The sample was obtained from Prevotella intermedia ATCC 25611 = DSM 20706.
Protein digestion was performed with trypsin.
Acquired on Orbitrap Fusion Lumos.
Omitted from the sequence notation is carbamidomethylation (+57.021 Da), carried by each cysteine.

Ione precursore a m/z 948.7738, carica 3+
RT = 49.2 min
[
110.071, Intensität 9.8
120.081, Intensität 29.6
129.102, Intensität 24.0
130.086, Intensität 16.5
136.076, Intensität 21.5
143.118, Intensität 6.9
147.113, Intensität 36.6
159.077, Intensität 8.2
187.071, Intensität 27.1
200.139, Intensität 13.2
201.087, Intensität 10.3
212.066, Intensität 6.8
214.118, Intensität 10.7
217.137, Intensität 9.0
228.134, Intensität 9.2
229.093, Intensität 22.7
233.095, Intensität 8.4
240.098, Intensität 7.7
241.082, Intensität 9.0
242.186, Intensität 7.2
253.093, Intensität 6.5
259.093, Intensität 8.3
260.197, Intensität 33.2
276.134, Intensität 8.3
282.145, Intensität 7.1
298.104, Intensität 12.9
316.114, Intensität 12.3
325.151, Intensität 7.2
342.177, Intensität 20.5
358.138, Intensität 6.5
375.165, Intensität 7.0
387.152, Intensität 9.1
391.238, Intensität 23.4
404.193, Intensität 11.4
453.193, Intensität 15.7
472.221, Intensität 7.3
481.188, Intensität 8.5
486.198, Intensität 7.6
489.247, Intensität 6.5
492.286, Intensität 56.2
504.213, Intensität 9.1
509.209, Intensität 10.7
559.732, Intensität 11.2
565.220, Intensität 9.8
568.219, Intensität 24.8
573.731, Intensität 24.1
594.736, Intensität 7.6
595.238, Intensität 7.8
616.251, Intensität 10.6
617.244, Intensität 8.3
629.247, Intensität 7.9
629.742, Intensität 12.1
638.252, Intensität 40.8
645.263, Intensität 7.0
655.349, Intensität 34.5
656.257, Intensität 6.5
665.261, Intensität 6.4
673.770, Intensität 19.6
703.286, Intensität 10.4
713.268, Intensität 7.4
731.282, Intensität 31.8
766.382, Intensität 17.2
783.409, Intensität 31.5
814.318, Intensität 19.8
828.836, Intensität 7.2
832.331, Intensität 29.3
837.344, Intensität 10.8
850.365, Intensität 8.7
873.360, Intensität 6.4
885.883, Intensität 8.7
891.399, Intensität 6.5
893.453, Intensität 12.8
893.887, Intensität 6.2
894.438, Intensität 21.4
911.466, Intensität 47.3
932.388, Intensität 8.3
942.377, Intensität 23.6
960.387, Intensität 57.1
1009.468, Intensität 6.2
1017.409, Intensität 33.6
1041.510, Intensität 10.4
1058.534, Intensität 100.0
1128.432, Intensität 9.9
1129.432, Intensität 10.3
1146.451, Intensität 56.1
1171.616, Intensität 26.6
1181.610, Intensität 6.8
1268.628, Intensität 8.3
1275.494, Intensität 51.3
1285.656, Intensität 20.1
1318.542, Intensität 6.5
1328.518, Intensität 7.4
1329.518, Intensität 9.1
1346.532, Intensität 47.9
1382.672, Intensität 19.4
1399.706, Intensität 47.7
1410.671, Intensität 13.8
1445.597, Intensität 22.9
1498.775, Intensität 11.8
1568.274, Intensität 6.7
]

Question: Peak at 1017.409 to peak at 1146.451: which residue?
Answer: The step is 129.042; glutamate (E) has residue mass 129.043 and matches it.

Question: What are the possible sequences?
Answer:
- SPMHDYTQGEEAVNNLFQQYTMLK [confident, 99%]

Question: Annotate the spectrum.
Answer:
| m/z | ion |
|---|---|
| 147.113 | y1 |
| 260.197 | y2 |
| 391.238 | y3 |
| 492.286 | y4 |
| 655.349 | y5 |
| 783.409 | y6 |
| 911.466 | y7 |
| 1058.534 | y8 |
| 1171.616 | y9 |
| 1285.656 | y10 |
| 1399.706 | y11 |
| 1498.775 | y12 |
| 453.193 | b4 |
| 568.219 | b5 |
| 731.282 | b6 |
| 832.331 | b7 |
| 960.387 | b8 |
| 1017.409 | b9 |
| 509.209 | b9^2 |
| 1146.451 | b10 |
| 573.731 | b10^2 |
| 1275.494 | b11 |
| 638.252 | b11^2 |
| 1346.532 | b12 |
| 673.770 | b12^2 |
| 1445.597 | b13 |
| 837.344 | b15^2 |
| 893.887 | b16^2 |
| 129.102 | y1-18 |
| 130.086 | y1-17 |
| 242.186 | y2-18 |
| 766.382 | y6-17 |
| 893.453 | y7-18 |
| 894.438 | y7-17 |
| 1041.510 | y8-17 |
| 1268.628 | y10-17 |
| 1382.672 | y11-17 |
| 713.268 | b6-18 |
| 814.318 | b7-18 |
| 942.377 | b8-18 |
| 1128.432 | b10-18 |
| 1129.432 | b10-17 |
| 565.220 | b10-17^2 |
| 629.247 | b11-18^2 |
| 629.742 | b11-17^2 |
| 1328.518 | b12-18 |
| 665.261 | b12-17^2 |
| 828.836 | b15-17^2 |
| 703.286 | a6 |
| 932.388 | a8 |
| 1318.542 | a12 |
| 159.077 | int(GE-28) |
| 187.071 | int(GE) |
| 200.139 | int(NL-28) |
| 201.087 | int(EA) |
| 214.118 | int(VN) |
| 228.134 | int(NL) |
| 229.093 | int(NN) |
| 233.095 | int(TM) |
| 241.082 | int(EE-18) |
| 253.093 | int(HD) |
| 259.093 | int(EE) |
| 276.134 | int(FQ) |
| 298.104 | int(GEE-18) |
| 316.114 | int(GEE) |
| 342.177 | int(NNL) |
| 387.152 | int(GEEA) |
| 404.193 | int(FQQ) |
| 481.188 | int(PMHD) |
| 489.247 | int(NNLF) |
| 110.071 | imm. H |
| 120.081 | imm. F |
| 136.076 | imm. Y |
| 1329.518 | b12-18 13C |

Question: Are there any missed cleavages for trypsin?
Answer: No site was missed.

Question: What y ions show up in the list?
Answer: y1, y2, y3, y4, y5, y6, y7, y8, y9, y10, y11 and y12.